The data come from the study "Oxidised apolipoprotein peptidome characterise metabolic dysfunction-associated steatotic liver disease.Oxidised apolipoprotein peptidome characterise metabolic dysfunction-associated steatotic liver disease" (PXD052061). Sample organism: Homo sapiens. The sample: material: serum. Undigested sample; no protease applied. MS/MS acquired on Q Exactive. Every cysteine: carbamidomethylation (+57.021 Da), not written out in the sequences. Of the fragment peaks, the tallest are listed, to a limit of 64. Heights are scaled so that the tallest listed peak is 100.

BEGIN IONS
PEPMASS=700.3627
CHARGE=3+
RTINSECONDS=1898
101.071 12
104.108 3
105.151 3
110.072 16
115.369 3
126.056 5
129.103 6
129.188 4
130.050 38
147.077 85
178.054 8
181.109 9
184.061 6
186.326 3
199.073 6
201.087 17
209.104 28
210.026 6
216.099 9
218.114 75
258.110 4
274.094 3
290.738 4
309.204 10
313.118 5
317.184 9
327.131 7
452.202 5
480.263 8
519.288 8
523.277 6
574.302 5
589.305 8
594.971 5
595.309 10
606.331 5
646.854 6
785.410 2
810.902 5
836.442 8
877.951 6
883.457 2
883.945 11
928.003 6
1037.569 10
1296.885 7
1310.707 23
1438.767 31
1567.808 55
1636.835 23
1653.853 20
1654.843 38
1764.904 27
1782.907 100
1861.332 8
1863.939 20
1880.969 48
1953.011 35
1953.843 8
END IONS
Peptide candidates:
* HATKTAKDALSSVQESQVAQ, probability 99%
Modifications: none | Molecular formula: C87H147N27O33 | Error: +0.4 ppm | Neutral mass: 2098.066 Da | Residues whose order the peaks leave open: H1-A2, T3-L10
What each peak is: 101.071: Q immonium, 110.072: H immonium, 130.050: y1-NH3, 147.077: y1, 181.109: a2, 201.087: y2-NH3, 209.104: b2, 216.099: internal SQ, 218.114: y2, 258.110: internal QE, 317.184: y3, 519.288: b10++, 606.331: b12++, 646.854: b13-H2O++, 1037.569: b10, 1310.707: b13, 1438.767: b14, 1567.808: b15, 1636.835: b16-H2O, 1654.843: b16, 1764.904: b17-H2O, 1782.907: b17, 1863.939: b18-H2O, 1953.011: b19